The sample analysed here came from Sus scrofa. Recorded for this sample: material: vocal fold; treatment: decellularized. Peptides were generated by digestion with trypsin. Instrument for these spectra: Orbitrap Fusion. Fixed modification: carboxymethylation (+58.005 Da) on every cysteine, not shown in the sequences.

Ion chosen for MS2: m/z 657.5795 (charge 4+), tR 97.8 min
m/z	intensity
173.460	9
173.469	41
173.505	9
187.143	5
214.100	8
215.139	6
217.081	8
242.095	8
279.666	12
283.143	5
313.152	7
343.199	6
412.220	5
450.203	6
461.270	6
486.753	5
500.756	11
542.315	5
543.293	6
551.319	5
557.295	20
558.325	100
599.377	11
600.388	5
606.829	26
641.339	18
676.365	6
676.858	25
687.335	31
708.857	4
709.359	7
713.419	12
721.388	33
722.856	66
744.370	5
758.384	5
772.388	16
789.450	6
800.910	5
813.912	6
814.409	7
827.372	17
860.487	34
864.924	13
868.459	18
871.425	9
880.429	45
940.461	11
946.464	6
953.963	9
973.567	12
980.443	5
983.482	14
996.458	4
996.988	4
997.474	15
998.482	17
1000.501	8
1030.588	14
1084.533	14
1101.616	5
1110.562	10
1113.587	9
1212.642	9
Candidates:
  AEALNHHNLLVCAVTDFYPSQVK - 0.99
Mods: only the fixed ones
Elemental formula: C117H179N31O36S
Calculated mass: 2626.2850 Da
Precursor error: +1.5 ppm
Explained intensity: 55%
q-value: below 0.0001
Order taken from the database: A1-L9, S20-K23
Matched peaks:
173.460	9	none
173.469	41	none
173.505	9	none
187.143	5	none
214.100	8	none
215.139	6	none
217.081	8	TD internal
242.095	8	none
279.666	12	y(5)++
283.143	5	none
313.152	7	PSQ internal
343.199	6	none
412.220	5	PSQV internal
450.203	6	none
461.270	6	y(4)+
486.753	5	none
500.756	11	b(9)++
542.315	5	none
543.293	6	none
551.319	5	none
557.295	20	b(10)++
558.325	100	y(5)+
599.377	11	none
600.388	5	none
606.829	26	b(11)++
641.339	18	none
676.365	6	none
676.858	25	none
687.335	31	b(12)++
708.857	4	none
709.359	7	none
713.419	12	none
721.388	33	y(6)+
722.856	66	b(13)++
744.370	5	none
758.384	5	none
772.388	16	b(14)++
789.450	6	none
800.910	5	none
813.912	6	b(15)-H2O++
814.409	7	y(14)++
827.372	17	none
860.487	34	none
864.924	13	none
868.459	18	y(7)+
871.425	9	b(16)-H2O++
880.429	45	b(16)++
940.461	11	none
946.464	6	none
953.963	9	b(17)++
973.567	12	none
980.443	5	none
983.482	14	y(8)+
996.458	4	none
996.988	4	none
997.474	15	none
998.482	17	none
1000.501	8	b(9)+
1030.588	14	none
1084.533	14	y(9)+
1101.616	5	none
1110.562	10	none
1113.587	9	b(10)+
1212.642	9	b(11)+